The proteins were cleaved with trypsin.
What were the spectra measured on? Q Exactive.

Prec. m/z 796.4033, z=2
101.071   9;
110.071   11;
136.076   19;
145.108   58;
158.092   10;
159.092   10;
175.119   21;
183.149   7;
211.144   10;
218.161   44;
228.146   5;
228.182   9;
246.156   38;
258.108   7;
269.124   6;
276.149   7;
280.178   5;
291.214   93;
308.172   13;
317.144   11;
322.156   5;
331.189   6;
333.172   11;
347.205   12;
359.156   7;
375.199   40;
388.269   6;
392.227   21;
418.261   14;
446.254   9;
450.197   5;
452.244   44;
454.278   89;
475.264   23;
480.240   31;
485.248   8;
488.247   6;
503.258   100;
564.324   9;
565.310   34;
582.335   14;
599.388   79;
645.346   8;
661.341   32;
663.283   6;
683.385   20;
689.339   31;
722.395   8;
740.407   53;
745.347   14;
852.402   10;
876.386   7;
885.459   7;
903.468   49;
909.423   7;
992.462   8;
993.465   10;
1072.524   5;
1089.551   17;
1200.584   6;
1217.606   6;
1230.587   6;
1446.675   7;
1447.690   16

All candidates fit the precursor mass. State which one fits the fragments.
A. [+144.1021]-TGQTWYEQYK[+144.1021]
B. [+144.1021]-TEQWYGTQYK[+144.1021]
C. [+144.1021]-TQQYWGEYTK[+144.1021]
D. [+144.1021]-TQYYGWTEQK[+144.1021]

Answer: B
For the b and y ions, the match counts are 4 for A, 15 for B, 2 for C and 2 for D.

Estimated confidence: high, 99%
Fragment matches:
291.214 y1+
454.278 y2+
582.335 y3+
683.385 y4+
740.407 y5+
903.468 y6+
452.244 y6++
1089.551 y7+
1217.606 y8+
246.156 b1+
375.199 b2+
503.258 b3+
689.339 b4+
852.402 b5+
909.423 b6+
564.324 y3-H2O+
565.310 y3-NH3+
722.395 y5-H2O+
885.459 y6-H2O+
1072.524 y7-NH3+
1200.584 y8-NH3+
485.248 b3-H2O+
992.462 b7-H2O+
218.161 a1+
347.205 a2+
475.264 a3+
661.341 a4+
258.108 internal EQ
450.197 internal YGTQ
101.071 Imm-Q
136.076 Imm-Y
159.092 Imm-W
145.108 intact tag
993.465 b7-H2O+ isotope